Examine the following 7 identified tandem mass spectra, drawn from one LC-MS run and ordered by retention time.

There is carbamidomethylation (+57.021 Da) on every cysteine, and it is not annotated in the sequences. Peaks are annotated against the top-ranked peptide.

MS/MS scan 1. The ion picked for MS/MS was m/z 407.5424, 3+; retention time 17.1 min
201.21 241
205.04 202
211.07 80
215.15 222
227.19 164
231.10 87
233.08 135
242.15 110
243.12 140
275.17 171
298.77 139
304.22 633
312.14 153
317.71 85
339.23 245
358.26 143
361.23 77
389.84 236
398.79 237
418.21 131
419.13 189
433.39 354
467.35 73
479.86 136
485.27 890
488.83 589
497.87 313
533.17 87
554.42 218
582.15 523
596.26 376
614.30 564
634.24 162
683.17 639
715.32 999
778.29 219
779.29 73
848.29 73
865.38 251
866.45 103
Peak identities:
* 227.19 = b2
* 317.71 = y5(2+)
* 361.23 = y6(2+)
* 389.84 = y7(2+)
* 418.21 = y3
* 433.39 = y8(2+)
* 497.87 = y9(2+)
* 533.17 = y4
* 554.42 = y10(2+)
* 634.24 = y5
* 778.29 = y7
* 779.29 = y7 isotope
* 848.29 = y8-NH3
* 865.38 = y8
* 866.45 = y8 isotope
Sequences that fit:
1) LLESGSTDRDK - near certain

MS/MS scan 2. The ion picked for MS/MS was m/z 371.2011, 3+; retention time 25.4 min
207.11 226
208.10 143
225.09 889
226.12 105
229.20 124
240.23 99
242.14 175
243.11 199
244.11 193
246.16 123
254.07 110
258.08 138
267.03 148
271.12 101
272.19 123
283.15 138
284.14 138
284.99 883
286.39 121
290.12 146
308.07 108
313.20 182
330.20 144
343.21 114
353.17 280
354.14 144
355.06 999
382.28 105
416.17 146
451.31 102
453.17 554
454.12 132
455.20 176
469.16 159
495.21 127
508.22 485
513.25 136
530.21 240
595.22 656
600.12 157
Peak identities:
* 290.12 = y2
* 313.20 = b3
* 330.20 = b6(2+)
* 453.17 = y3
* 454.12 = y3 isotope
* 469.16 = b8(2+)
* 600.12 = y4
Sequences that fit:
1) KAIQAFYDR - very likely

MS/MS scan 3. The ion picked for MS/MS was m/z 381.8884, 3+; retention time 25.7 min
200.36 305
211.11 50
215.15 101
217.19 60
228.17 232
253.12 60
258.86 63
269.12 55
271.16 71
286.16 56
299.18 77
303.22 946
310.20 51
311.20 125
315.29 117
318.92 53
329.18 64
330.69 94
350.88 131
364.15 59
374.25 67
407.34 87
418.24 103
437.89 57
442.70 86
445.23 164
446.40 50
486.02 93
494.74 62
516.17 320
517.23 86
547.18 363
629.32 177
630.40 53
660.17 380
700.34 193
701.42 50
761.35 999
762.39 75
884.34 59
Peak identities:
* 217.19 = b2
* 258.86 = y5(2+)
* 286.16 = y2-NH3
* 303.22 = y2
* 315.29 = y6(2+)
* 350.88 = y7(2+)
* 374.25 = y3
* 407.34 = y8(2+)
* 445.23 = y4
* 446.40 = y4 isotope
* 516.17 = y5
* 517.23 = y5 isotope
* 629.32 = y6
* 630.40 = y6 isotope
* 700.34 = y7
* 701.42 = y7 isotope
Sequences that fit:
1) DTNLALAAAKR - near certain

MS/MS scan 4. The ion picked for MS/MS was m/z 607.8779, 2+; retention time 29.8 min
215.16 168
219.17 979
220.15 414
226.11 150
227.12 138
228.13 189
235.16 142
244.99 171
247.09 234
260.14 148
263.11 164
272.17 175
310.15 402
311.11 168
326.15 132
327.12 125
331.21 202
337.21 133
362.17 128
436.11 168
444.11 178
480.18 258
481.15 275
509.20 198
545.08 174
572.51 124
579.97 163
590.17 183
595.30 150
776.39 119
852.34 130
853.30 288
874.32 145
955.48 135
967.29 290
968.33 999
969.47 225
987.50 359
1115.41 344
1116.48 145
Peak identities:
* 260.14 = y2
* 331.21 = y3
* 436.11 = y8(2+)
* 444.11 = y4
* 572.51 = y5
* 955.48 = b9
Sequences that fit:
1) KSEGLKQLALK - very likely

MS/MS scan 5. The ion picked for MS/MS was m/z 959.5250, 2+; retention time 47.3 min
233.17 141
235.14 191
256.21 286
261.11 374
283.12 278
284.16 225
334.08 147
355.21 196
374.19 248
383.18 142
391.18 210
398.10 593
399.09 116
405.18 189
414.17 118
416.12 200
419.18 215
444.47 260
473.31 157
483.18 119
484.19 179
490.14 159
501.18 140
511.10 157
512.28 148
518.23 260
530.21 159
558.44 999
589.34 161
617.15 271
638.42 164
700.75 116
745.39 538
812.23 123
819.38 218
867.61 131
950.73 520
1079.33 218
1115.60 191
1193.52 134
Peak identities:
* 256.21 = b3
* 391.18 = a4
* 419.18 = b4
* 518.23 = b5
* 558.44 = y10(2+)
* 589.34 = a6
* 700.75 = y13(2+)
* 745.39 = y6
* 867.61 = y16(2+)
* 950.73 = precursor-H2O(2+)
* 1115.60 = y10
Sequences that fit:
1) LAAYVVADAAIDTAELRR - very likely

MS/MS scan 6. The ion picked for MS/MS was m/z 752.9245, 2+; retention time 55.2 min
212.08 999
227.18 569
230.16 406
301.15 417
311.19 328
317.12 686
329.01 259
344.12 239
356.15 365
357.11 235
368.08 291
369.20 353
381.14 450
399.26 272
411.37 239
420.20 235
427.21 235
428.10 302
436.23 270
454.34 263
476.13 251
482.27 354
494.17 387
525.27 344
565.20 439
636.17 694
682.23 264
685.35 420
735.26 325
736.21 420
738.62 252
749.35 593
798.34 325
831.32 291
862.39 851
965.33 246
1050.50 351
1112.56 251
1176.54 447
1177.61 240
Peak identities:
* 212.08 = b3-H2O
* 230.16 = b3
* 329.01 = b4
* 381.14 = y3
* 476.13 = y4-H2O
* 494.17 = y4
* 565.20 = y5
* 636.17 = y6
* 749.35 = y7
* 862.39 = y8
* 1176.54 = y11
* 1177.61 = y11 isotope
Sequences that fit:
1) ASAVSNILIAAIM[Oxidation]SK - near certain

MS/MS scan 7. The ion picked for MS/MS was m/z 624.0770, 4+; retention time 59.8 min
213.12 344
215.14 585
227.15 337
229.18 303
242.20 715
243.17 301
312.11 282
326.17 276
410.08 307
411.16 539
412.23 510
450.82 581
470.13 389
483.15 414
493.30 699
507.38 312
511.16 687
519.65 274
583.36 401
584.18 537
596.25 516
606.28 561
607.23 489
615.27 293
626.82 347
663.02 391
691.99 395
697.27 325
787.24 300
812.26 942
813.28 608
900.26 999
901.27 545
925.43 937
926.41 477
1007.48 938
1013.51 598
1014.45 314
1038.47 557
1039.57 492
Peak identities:
* 215.14 = a2
* 450.82 = b7(2+)
* 470.13 = y4
* 507.38 = b8(2+)
* 519.65 = y9(2+)
* 584.18 = y5
* 626.82 = y11(2+)
* 697.27 = y6
* 812.26 = y7
* 813.28 = y7 isotope
* 900.26 = b7
* 901.27 = b7 isotope
* 925.43 = y8
* 926.41 = y8 isotope
* 1013.51 = b8
* 1014.45 = b8 isotope
* 1038.47 = y9
Sequences that fit:
1) IEEREENIVETLLLDLNGHEK - near certain

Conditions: Sample species: Bacillus subtilis subsp. subtilis NCIB 3610 = ATCC 6051 = DSM 10. Cell pellets lysed in 6 M guanidine HCl with heating, methanol precipitation, reduction/alkylation (TCEP/CAA) in urea, overnight trypsin digestion, Strata-X desalting; peptides analysed by nanoLC-MS/MS on Orbitrap instruments. The sample: strain: NCIB 3610; material: pellicle biofilm cells; time: 32 h. Proteolysis was carried out with trypsin. Fragmentation: HCD. MS2 resolution: low (0.5 m/z tolerance).